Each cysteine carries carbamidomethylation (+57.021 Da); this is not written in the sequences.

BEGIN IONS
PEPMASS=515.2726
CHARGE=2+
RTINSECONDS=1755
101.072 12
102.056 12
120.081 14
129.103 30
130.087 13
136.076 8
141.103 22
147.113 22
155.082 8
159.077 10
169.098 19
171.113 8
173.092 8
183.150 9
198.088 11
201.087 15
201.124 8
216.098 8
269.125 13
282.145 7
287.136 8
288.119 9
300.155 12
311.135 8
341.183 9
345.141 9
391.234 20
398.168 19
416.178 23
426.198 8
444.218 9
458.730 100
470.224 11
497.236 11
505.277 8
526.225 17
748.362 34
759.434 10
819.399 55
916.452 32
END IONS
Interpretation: IPANENPFK
Posterior probability: 99%
Modifications: none
Molecular formula: C47H72N12O14
Theoretical neutral mass: 1028.5291 Da
Precursor mass error: +1.5 ppm
Intensity explained: 61%
Backbone bonds with an ion: 6 of 8
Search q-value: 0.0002
Source protein: Guanine nucleotide-binding protein subunit gamma (LOC116308490, A0A6P8JEE8)
Position in protein: 56-64
Measured neutral mass: 1028.531 Da
Order not shown by the fragments: N4-E5, P7-F8
Peak identities: immonium E 102.056 | immonium F 120.081 | y1-H2O 129.103 | y1-NH3 130.087 | PA-CO internal 141.103 | y1 147.113 | PA internal 169.098 | a2 183.150 | y3 391.234 | y8++ 458.730 | y4 505.277 | PANEN internal 526.225 | y6 748.362 | y7 819.399 | y8 916.452

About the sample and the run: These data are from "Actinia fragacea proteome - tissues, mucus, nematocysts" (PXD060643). Sample species: Actinia fragacea. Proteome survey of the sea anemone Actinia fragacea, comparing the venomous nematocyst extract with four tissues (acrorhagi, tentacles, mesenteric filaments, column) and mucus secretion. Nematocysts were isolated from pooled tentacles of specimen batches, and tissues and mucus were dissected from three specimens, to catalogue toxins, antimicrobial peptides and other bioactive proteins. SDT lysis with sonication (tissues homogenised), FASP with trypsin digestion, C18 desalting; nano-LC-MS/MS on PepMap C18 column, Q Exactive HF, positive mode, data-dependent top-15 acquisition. Conditions of this sample: extract: SDT buffer protein extract, trypsin digest. Digestion enzyme: trypsin. Instrument and fragmentation method: Q Exactive HF, HCD.